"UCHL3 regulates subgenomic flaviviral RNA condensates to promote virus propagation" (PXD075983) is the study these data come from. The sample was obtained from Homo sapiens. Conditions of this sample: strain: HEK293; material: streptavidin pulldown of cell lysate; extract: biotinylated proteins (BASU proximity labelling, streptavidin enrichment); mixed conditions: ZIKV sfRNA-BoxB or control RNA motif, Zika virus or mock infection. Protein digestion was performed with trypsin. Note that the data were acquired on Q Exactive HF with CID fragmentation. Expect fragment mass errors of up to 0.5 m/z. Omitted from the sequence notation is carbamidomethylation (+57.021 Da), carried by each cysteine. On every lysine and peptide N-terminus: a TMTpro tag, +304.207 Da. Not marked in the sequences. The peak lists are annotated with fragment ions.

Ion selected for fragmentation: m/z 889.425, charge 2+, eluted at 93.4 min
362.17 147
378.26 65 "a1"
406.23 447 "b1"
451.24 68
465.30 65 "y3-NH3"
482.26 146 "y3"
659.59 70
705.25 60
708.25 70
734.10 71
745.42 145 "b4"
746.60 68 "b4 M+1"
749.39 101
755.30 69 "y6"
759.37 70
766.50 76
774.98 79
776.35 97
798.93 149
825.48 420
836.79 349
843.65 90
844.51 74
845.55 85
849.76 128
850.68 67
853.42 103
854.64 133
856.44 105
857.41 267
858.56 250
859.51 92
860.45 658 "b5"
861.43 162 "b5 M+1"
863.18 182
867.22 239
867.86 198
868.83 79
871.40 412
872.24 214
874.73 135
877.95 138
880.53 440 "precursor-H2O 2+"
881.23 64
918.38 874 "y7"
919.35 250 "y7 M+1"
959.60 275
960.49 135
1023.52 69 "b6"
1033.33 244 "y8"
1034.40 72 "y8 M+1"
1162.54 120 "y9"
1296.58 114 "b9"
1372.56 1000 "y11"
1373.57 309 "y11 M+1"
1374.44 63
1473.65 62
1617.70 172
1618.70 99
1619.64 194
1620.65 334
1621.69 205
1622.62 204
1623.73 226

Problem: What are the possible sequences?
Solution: TPLEDYSGECFR
Estimated confidence: 99%

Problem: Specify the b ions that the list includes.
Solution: b1, b4, b5, b6 and b9.

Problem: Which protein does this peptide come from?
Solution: Probable ATP-dependent RNA helicase DHX37 (DHX37, Q8IY37), residues 447 to 458.

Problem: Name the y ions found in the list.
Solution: y3, y6, y7, y8, y9 and y11.

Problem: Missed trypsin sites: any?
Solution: Zero missed sites.